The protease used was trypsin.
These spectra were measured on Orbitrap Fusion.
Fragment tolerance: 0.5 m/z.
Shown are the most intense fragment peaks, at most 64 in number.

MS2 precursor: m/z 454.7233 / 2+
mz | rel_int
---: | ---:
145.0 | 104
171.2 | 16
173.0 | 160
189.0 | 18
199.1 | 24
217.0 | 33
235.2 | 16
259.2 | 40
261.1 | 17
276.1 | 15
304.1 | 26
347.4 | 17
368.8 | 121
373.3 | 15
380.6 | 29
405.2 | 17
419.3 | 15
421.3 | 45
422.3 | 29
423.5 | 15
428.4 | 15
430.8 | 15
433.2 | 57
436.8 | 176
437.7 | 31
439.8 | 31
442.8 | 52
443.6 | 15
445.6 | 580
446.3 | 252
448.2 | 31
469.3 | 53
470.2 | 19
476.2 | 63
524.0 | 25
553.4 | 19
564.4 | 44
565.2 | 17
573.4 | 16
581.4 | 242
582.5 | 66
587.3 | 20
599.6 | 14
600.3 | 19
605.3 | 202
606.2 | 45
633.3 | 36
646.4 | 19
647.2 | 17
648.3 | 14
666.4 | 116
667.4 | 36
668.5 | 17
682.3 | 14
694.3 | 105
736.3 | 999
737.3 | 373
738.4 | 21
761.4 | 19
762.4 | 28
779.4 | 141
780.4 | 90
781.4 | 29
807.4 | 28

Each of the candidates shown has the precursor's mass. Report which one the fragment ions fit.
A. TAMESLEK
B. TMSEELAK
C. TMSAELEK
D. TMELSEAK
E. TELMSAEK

Best fit: A

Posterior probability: 99%
Assigned peaks:
- 145.0: a2
- 173.0: b2
- 259.2: y2-NH3
- 304.1: b3
- 368.8: y6(2+)
- 433.2: b4
- 445.6: precursor-H2O(2+)
- 476.2: y4
- 587.3: y5-H2O
- 605.3: y5
- 606.2: y5 iso1
- 633.3: b6
- 736.3: y6
- 737.3: y6 iso1
- 762.4: b7
- 807.4: y7